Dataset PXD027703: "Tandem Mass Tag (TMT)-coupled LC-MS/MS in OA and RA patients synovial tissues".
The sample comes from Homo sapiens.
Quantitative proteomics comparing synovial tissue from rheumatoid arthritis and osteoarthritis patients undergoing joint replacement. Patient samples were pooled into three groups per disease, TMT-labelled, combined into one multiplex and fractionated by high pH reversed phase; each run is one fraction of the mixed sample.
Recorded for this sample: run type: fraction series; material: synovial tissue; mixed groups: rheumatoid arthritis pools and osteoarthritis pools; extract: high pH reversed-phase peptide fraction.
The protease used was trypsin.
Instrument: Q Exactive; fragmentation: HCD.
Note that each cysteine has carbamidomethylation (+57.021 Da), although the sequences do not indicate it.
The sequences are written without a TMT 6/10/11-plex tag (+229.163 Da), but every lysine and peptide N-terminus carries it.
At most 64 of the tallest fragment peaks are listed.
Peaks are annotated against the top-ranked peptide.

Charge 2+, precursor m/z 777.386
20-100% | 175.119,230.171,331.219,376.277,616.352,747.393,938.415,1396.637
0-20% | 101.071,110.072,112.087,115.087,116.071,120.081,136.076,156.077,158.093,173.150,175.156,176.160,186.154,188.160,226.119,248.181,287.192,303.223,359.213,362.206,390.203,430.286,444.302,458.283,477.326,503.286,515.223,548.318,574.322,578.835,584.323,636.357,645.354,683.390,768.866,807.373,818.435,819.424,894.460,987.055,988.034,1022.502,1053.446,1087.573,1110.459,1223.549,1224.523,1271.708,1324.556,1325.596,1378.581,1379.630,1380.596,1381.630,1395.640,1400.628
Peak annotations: cleaved tag at 230.171; y1 at 175.119; b4 at 616.352; y7 at 938.415; b1 at 331.219; b5 at 747.393; immonium F at 120.081; y9 at 1110.459; y10 at 1223.549; b6 at 894.460; a1 at 303.223; b2 at 444.302; y4-NH3 at 515.223; immonium Q at 101.071; y1-NH3 at 158.093; parent-NH3²⁺ at 768.866; y8 at 1053.446; immonium R-NH3 at 112.087; y6 at 807.373
Match: TIGDMFQNQDR (confident)
Modifications: only the fixed ones; Theoretical neutral mass: 1552.7507 Da; Bond coverage: 7 of 10; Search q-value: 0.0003; Taxon: Homo sapiens